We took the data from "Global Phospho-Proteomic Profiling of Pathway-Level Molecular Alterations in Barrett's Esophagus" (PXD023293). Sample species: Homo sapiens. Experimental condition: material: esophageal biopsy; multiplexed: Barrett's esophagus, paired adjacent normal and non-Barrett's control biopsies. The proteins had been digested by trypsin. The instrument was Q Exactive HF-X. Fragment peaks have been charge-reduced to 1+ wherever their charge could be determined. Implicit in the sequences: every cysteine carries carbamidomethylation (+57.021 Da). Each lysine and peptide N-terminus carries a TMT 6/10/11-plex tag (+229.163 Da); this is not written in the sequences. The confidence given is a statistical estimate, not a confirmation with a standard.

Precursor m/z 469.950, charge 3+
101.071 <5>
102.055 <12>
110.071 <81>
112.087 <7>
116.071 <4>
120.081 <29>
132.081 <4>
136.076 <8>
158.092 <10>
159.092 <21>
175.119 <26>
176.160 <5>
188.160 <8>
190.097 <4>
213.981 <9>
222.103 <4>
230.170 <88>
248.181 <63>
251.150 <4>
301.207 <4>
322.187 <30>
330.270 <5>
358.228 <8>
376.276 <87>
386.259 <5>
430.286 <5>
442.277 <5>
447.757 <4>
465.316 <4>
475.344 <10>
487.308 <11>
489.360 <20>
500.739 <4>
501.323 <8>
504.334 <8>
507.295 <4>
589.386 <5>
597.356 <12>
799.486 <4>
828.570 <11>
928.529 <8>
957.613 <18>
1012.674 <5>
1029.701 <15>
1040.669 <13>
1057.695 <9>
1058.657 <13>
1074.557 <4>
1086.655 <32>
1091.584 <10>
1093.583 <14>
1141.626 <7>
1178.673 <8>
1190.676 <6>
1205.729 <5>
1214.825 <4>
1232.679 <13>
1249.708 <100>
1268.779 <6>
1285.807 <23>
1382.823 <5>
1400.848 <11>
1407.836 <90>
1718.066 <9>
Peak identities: y1 = 175.119, y2 = 322.187, b1 = 301.207, b2 = 358.228, b4 = 828.570, b5 = 957.613, b6 = 1086.655, y1-NH3 = 158.092, a6 = 1058.657, precursor = 1407.836, immonium E = 102.055, immonium R-NH3 = 112.087, immonium F = 120.081, whole tag = 230.170
Plausible peptides: {"AGLKEEFR": 0.65, "QKLEEFR": 0.30}